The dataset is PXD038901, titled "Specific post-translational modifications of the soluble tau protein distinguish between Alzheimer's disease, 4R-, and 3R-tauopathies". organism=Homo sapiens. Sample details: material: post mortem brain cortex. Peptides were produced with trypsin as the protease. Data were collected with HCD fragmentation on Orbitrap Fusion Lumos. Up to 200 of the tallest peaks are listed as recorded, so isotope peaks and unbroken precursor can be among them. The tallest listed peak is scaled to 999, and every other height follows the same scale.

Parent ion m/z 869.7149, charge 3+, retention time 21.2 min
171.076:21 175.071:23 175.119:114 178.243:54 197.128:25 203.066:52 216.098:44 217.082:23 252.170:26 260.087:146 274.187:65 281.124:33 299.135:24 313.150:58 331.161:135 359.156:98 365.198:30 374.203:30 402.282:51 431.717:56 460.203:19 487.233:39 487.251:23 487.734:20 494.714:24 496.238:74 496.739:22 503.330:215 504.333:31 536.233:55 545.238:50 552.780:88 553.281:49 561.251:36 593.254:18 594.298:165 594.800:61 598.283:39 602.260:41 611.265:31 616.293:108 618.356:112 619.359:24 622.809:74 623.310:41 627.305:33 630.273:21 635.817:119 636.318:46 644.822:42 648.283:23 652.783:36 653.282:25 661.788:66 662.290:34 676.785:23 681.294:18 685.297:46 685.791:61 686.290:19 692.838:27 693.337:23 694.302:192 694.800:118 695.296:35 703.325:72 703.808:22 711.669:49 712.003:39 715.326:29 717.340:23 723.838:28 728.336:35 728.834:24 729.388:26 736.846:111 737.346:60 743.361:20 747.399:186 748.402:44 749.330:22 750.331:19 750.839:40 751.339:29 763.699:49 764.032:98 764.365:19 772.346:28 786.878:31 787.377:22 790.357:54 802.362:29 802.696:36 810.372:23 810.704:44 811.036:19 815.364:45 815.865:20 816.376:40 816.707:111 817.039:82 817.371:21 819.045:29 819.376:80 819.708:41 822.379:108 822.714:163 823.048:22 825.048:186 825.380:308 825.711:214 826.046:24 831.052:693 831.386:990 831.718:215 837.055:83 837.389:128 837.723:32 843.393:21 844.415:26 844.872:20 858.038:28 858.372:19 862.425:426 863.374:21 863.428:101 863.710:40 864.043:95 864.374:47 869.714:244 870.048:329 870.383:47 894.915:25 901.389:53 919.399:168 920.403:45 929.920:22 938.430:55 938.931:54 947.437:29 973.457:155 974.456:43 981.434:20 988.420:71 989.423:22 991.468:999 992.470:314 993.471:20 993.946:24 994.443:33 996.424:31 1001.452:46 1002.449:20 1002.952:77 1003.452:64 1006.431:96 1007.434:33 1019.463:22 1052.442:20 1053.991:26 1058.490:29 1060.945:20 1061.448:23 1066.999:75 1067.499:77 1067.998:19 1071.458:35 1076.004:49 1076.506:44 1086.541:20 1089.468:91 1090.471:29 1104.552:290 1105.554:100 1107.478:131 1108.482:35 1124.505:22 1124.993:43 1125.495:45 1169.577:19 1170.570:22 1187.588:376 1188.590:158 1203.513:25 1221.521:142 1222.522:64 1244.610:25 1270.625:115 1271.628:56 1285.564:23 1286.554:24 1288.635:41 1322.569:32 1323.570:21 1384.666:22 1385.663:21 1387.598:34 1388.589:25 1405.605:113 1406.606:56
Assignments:
* 991.468 = y8
* 862.425 = y7
* 1187.588 = y10-H3PO4
* 870.048 = precursor+++ isotope
* 992.470 = y8 isotope
* 1104.552 = y9
* 869.714 = precursor+++
* 503.330 = y4
* 747.399 = y6
* 919.399 = b9
* 594.298 = y10-H3PO4++
* 1188.590 = y10-H3PO4 isotope
* 973.457 = y8-H2O
* 260.087 = b3
* 1221.521 = b12
* 331.161 = a4
* 1107.478 = b11
* 837.389 = precursor-H3PO4+++ isotope
* 175.119 = y1
* 1405.605 = b14-H3PO4
* 618.356 = y5
* 616.293 = b6
* 863.428 = y7 isotope
* 1105.554 = y9 isotope
* 359.156 = b4
* 1006.431 = b10
* 864.043 = precursor-NH3+++
* 1089.468 = b11-H2O
* 552.780 = y9++
* 837.055 = precursor-H3PO4+++
* 496.238 = y8++
* 703.325 = b7
* 988.420 = b10-H2O
* 661.788 = b13++
* 274.187 = y2
* 1222.522 = b12 isotope
* 594.800 = y10-H3PO4++ isotope
* 431.717 = y7++
* 1406.606 = b14-H3PO4 isotope
* 790.357 = b8
* 901.389 = b9-H2O
* 203.066 = b2
* 402.282 = y3
* 545.238 = b11-H2O++
* 1076.004 = y19-H3PO4++
* 553.281 = y9++ isotope
* 870.383 = precursor+++ 2nd isotope
* 864.374 = precursor-NH3+++ isotope
* 685.297 = y11-NH3++
* 920.403 = b9 isotope
* 1125.495 = y19++ isotope
* 748.402 = y6 isotope
* 1076.506 = y19-H3PO4++ isotope
* 216.098 = int(TN)
* 1124.993 = y19++
* 974.456 = y8-H2O isotope
* 644.822 = y11-H3PO4++
* 602.260 = b12-H2O++
* 1288.635 = y11-H3PO4
* 863.710 = precursor-H2O+++
* 750.839 = y12++
* 487.233 = y8-H2O++
* 598.283 = b6-H2O
* 652.783 = b13-H2O++
* 802.696 = y21+++ isotope
* 1108.482 = b11 isotope
* 662.290 = b13++ isotope
* 1007.434 = b10 isotope
* 1322.569 = b13
* 837.723 = precursor-H3PO4+++ 2nd isotope
* 996.424 = y17++
* 504.333 = y4 isotope
* 611.265 = b12++
* 365.198 = y6-H2O++
* 374.203 = y6++
* 751.339 = y12++ isotope
* 802.362 = y21+++
* 1090.471 = b11-H2O isotope
* 947.437 = y17-H3PO4++
* 772.346 = b8-H2O
* 252.170 = y4++
* 844.415 = y7-H2O
* 729.388 = y6-H2O
* 1203.513 = b12-H2O
* 653.282 = b13-H2O++ isotope
* 494.714 = b10-H2O++
* 619.359 = y5 isotope
* 175.071 = a2
* 1285.564 = y10
* 217.082 = int(ES)
* 1061.448 = y18++ isotope
* 487.251 = b5
* 496.739 = y8++ isotope
* 989.423 = b10-H2O isotope
* 1323.570 = b13 isotope
* 993.471 = y8 2nd isotope
* 1086.541 = y9-H2O
* 1060.945 = y18++
* 844.872 = y14++
* 487.734 = y8-H2O++ isotope
* 1052.442 = y18-NH3++
* 460.203 = b9++
ID: SDGVKESSESTNTT(+79.97)IEDEDTKVR
Confidence in the match: secure, 98%
Precursor mass error: -0.1 ppm; Share of listed intensity explained: 57%; Bond coverage: 21 of 22; Source protein: Calcium/calmodulin-dependent protein kinase type II subunit alpha (CAMK2A, Q9UQM7); Species: Homo sapiens; Precursor neutral mass: 2606.123 Da; Order taken from the database: S1-D2